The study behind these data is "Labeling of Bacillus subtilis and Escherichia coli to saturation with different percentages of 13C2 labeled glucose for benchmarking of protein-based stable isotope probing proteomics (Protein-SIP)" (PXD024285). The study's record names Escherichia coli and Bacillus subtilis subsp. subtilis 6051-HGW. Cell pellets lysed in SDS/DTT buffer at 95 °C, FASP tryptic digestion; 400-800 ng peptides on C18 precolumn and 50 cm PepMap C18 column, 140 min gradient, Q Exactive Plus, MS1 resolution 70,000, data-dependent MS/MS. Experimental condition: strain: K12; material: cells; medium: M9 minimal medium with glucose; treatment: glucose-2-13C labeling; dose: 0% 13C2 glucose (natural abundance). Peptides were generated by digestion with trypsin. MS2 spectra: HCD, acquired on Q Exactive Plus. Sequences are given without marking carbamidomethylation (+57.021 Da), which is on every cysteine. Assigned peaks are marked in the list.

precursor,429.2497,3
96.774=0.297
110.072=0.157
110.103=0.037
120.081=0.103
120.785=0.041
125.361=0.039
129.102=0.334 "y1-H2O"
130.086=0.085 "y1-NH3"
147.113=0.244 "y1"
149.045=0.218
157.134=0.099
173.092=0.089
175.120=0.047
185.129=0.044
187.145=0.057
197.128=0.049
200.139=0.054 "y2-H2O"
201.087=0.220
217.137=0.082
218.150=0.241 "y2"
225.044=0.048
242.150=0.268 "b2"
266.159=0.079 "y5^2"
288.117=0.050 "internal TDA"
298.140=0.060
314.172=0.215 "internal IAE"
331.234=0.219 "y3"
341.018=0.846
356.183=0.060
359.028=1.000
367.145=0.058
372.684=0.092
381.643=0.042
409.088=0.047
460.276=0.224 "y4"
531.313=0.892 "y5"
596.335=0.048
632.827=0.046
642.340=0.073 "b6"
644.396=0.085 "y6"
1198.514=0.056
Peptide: IQLTDAIAELAK, probability 0.99
Mods: none
Formula: C57H100N14O19
Calculated monoisotopic mass: 1284.7289 Da
Precursor error: -1.3 ppm
Intensity explained: 43%
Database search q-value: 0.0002
Protein: UTP--glucose-1-phosphate uridylyltransferase (galF, P0AAB7)
Location: 236-247
Residues whose order the peaks leave open: I1-Q2, L3-A6